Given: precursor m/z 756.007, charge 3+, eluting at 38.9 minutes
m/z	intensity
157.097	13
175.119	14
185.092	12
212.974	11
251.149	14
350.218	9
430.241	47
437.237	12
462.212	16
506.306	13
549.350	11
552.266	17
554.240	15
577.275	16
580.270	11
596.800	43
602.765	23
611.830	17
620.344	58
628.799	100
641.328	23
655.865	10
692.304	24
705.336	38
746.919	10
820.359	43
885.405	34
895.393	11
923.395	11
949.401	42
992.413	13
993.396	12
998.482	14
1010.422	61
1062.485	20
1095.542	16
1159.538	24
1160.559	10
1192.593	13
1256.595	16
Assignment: SPW(+31.99)SNKYDPPLEDGAM(+15.99)PSAR
Confidence in the match: probable, 85%
Also possible: another sequence or form (unlikely, 15%)
Modified residues: dioxidation on W3 and oxidation on M16; Molecular formula: C97H144N26O35S; Matched intensity: 74%; Bonds covered: 11 of 19; Source protein: F-actin-capping protein subunit beta (CAPZB, P79136); Observed mass: 2264.999 Da
Annotation: 157.097 a2, 175.119 y1, 185.092 b2, 430.241 y4, 437.237 internal PPLE, 552.266 internal PPLED, 554.240 b9(2+), 577.275 y5, 580.270 y11(2+), 596.800 y12-CH4SO(2+), 602.765 b10(2+), 628.799 y12(2+), 705.336 y7, 820.359 y8, 885.405 y9-CH4SO, 895.393 b7, 949.401 y9, 992.413 b8-H2O, 993.396 b8-NH3, 998.482 y10-CH4SO, 1010.422 b8, 1062.485 y10, 1095.542 y11-CH4SO, 1159.538 y11, 1192.593 y12-CH4SO, 1256.595 y12

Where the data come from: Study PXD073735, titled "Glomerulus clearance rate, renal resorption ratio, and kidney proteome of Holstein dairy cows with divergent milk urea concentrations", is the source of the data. Sample organism: Bos taurus. The sample: strain: German Holstein; material: kidney cortex and medulla; medium: total mixed ration, 15% crude protein. Proteolytic enzyme: trypsin. The instrument in this experiment was Q Exactive HF.